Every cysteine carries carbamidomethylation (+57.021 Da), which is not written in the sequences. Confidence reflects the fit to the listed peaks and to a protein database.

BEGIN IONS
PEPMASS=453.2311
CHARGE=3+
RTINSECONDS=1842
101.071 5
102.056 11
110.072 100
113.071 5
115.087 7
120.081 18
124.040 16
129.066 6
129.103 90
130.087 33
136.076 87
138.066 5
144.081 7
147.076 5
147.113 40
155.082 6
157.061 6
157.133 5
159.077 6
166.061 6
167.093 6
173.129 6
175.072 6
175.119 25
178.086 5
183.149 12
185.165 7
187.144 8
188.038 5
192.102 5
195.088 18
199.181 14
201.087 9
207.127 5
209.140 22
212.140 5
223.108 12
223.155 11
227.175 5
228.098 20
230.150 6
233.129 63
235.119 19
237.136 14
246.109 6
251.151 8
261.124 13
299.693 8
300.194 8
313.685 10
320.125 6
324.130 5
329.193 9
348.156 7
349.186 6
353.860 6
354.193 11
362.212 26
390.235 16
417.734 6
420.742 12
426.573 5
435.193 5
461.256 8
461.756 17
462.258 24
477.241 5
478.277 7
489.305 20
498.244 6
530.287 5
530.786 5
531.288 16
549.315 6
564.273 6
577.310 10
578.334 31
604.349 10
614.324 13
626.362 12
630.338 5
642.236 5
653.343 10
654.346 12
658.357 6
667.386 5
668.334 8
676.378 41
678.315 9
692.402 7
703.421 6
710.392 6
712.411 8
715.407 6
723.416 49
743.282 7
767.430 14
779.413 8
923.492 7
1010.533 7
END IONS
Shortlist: {"PYSSAEPHVSGVK": "confident, 99%"}
Formula: C60H92N16O20
Monoisotopic mass: 1356.6674 Da
Precursor mass error: +3.0 ppm
Share of listed intensity explained: 46%
Bond coverage: 8 of 12
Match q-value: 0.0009
Protein: Transcription intermediary factor 1-beta (TRIM28, Q13263)
Precursor neutral mass: 1356.671 Da
Cleavage: one end was not made by the enzyme
Residues the ladder does not order: P1-Y2, A5-E6, S10-V12
Annotation:
102.06 → E immonium
110.07 → H immonium
129.10 → y1-H2O
130.09 → y1-NH3
136.08 → Y immonium
147.11 → y1
228.10 → internal-SSA-H2O
233.13 → a2
246.11 → internal-SSA
261.12 → b2
313.69 → y6^2
348.16 → b3
362.21 → y7^2
390.24 → y4
435.19 → b4
489.31 → y5
577.31 → internal-PHVSGV
626.36 → y6
723.42 → y7
923.49 → y9
1010.53 → y10

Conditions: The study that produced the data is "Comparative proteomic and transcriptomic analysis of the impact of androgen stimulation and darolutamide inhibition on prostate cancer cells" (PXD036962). Source species: Homo sapiens. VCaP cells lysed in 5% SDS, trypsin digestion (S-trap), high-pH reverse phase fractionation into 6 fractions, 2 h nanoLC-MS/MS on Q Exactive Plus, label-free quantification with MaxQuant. Recorded for this sample: strain: VCaP; material: prostate cancer cell line. Proteins were cut into peptides with trypsin. Which instrument and fragmentation? Q Exactive Plus and HCD.